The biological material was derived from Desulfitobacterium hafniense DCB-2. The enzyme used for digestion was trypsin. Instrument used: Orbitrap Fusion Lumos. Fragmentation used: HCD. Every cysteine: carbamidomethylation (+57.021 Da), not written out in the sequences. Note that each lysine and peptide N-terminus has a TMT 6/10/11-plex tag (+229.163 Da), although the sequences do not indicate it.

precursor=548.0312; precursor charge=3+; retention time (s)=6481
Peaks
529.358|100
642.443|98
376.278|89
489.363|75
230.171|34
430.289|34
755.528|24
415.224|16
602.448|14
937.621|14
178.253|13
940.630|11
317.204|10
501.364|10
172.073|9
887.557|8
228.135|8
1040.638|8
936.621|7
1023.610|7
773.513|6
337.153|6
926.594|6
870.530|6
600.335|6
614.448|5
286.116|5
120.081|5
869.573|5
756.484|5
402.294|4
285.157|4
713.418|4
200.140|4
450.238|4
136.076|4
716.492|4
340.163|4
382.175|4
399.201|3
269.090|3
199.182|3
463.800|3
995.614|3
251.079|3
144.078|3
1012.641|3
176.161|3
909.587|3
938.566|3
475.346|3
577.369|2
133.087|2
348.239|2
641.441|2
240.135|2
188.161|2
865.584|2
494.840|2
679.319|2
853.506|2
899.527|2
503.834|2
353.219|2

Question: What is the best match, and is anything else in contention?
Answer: SLVIINGNLLK
Certainty: firm

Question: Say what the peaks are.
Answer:
b3	529.358
b4	642.443
y1	376.278
y2	489.363
cleaved tag	230.171
b2	430.289
b5	755.528
y3	602.448
b1	317.204
a3	501.364
int. NG	172.073
y6	887.557
int. IN	228.135
b8	1040.638
b8-NH3	1023.610
y5	773.513
b7	926.594
y6-NH3	870.530
a4	614.448
int. NGN	286.116
b6	869.573
y5-NH3	756.484
a2	402.294
int. ING	285.157
int. IN-CO	200.140
y4	716.492
int. INGN	399.201
int. NG-CO	144.078
a8	1012.641

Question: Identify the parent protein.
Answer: AAA ATPase (Dhaf_2042, B8FRU1), residues 44 to 54.

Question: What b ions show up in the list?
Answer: b1, b2, b3, b4, b5, b6, b7 and b8.

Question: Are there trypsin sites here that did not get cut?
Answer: No, none.